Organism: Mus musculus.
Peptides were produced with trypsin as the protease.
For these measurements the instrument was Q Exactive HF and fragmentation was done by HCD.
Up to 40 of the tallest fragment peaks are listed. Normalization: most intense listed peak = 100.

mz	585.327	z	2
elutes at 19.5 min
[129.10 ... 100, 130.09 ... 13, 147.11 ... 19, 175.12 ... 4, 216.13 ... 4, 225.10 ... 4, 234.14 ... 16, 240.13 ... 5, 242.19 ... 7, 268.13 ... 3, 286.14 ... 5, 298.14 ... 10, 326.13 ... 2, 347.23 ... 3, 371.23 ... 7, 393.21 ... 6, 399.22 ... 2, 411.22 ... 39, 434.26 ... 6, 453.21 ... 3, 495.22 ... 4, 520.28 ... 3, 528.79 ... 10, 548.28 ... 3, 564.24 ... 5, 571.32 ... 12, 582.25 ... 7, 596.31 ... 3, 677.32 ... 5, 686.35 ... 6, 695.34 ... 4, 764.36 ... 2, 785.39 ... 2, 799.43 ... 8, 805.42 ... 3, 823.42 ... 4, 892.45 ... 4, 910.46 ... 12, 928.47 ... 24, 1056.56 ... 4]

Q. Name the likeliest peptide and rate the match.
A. IKELDHSISK
ID confidence: 99%
Other contenders: none

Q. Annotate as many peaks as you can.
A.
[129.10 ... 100 y1-H2O, 130.09 ... 13 y1-NH3, 147.11 ... 19 y1, 175.12 ... 4 unassigned, 216.13 ... 4 y2-H2O, 225.10 ... 4 internal HS, 234.14 ... 16 y2, 240.13 ... 5 unassigned, 242.19 ... 7 b2, 268.13 ... 3 unassigned, 286.14 ... 5 unassigned, 298.14 ... 10 unassigned, 326.13 ... 2 unassigned, 347.23 ... 3 y3, 371.23 ... 7 b3, 393.21 ... 6 unassigned, 399.22 ... 2 unassigned, 411.22 ... 39 unassigned, 434.26 ... 6 y4, 453.21 ... 3 internal LDHS, 495.22 ... 4 internal ELDH, 520.28 ... 3 y9-NH3++, 528.79 ... 10 y9++, 548.28 ... 3 unassigned, 564.24 ... 5 unassigned, 571.32 ... 12 y5, 582.25 ... 7 unassigned, 596.31 ... 3 unassigned, 677.32 ... 5 unassigned, 686.35 ... 6 y6, 695.34 ... 4 unassigned, 764.36 ... 2 unassigned, 785.39 ... 2 unassigned, 799.43 ... 8 y7, 805.42 ... 3 b7-H2O, 823.42 ... 4 b7, 892.45 ... 4 unassigned, 910.46 ... 12 y8-H2O, 928.47 ... 24 y8, 1056.56 ... 4 y9]